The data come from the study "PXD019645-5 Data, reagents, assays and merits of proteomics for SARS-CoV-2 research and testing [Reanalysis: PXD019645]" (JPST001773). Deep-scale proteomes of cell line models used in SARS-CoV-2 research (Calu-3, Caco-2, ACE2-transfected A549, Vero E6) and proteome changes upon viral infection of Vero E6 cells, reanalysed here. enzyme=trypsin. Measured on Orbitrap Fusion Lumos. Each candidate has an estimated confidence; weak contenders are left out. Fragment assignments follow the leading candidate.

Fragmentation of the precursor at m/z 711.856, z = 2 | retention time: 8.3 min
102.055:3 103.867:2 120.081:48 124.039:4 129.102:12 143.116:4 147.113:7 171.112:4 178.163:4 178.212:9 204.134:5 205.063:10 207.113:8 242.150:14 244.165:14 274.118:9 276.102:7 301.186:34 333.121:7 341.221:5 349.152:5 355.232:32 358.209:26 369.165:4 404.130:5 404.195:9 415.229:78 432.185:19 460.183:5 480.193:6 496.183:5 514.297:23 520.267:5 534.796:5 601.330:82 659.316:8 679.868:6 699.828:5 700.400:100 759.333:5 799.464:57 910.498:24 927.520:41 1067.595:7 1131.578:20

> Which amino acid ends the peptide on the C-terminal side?
The residue is lysine (K).

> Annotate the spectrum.
147.113: y1
204.134: y2
301.186: y3
358.209: y4
415.229: y5
514.297: y6
601.330: y7
700.400: y8
799.464: y9
927.520: y10
1131.578: y12
349.152: b4
496.183: b5
129.102: y1-H2O
910.498: y10-NH3
274.118: b3-H2O
432.185: b5-CH4SO
659.316: b7-CH4SO
205.063: GM[Oxidation] internal
276.102: M[Oxidation]Q internal
333.121: GM[Oxidation]Q internal
480.193: FGM[Oxidation]Q internal
120.081: F immonium

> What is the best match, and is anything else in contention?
{"GSFGM[Oxidation]QVVSVGGPGK": 0.99}

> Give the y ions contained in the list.
y1, y2, y3, y4, y5, y6, y7, y8, y9, y10 and y12.

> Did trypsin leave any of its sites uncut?
None.